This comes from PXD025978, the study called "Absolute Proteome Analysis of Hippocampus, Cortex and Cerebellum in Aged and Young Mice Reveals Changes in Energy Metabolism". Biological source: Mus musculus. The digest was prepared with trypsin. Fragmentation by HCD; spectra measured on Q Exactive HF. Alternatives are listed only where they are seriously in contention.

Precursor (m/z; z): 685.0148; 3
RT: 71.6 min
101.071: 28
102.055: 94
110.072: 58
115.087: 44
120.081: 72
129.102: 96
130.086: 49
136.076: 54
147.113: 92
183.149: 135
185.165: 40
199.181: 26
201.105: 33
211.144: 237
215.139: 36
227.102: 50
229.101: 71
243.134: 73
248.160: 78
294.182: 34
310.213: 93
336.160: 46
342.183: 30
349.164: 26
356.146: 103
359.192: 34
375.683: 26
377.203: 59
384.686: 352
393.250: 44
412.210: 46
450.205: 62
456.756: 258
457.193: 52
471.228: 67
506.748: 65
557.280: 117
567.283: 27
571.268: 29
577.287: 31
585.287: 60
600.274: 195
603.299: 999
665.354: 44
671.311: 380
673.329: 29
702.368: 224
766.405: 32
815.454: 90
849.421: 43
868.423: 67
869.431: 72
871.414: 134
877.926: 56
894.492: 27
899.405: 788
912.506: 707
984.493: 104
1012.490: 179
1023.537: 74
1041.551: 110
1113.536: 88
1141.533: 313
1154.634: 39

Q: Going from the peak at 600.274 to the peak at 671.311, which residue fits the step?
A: Delta = 71.037; match: alanine (A) (residue mass 71.037).

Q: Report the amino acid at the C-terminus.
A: Lysine [K].

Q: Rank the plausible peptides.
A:
1. ARQEDAPMIEPLVPEETK, probability 0.99

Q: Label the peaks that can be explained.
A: imm. Q at 101.071 | imm. E at 102.055 | y1-18 at 129.102 | y1-17 at 130.086 | y1 at 147.113 | internal PL-28 at 183.149 | internal PM-28 at 201.105 | internal PL at 211.144 | internal IE-28 at 215.139 | internal EP at 227.102 | internal PM at 229.101 | internal IE at 243.134 | y2 at 248.160 | internal PLV at 310.213 | b6^2+ at 336.160 | internal PMI at 342.183 | internal PEE at 356.146 | y3-18 at 359.192 | b7-18^2+ at 375.683 | y3 at 377.203 | b7^2+ at 384.686 | b8^2+ at 450.205 | y8^2+ at 456.756 | internal PEET at 457.193 | internal PMIE at 471.228 | b9^2+ at 506.748 | b10^2+ at 571.268 | y5-18 at 585.287 | b5 at 600.274 | y5 at 603.299 | internal PLVPEE at 665.354 | b6 at 671.311 | y6 at 702.368 | y7 at 815.454 | y15^2+ at 849.421 | a8 at 871.414 | y8-18 at 894.492 | b8 at 899.405 | y8 at 912.506 | a9 at 984.493 | b9 at 1012.490 | y9-18 at 1023.537 | y9 at 1041.551 | a10 at 1113.536 | b10 at 1141.533 | y10 at 1154.634

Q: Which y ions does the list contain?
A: y1, y2, y3, y5, y6, y7, y8, y9, y10 and y15.

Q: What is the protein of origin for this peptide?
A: Band 4.1-like protein 3 (Epb41l3, Q9WV92), residues 607 to 624.

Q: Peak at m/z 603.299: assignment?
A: m/z 603.299, ion y5, the last 5 residues (PEETK), charge 1+.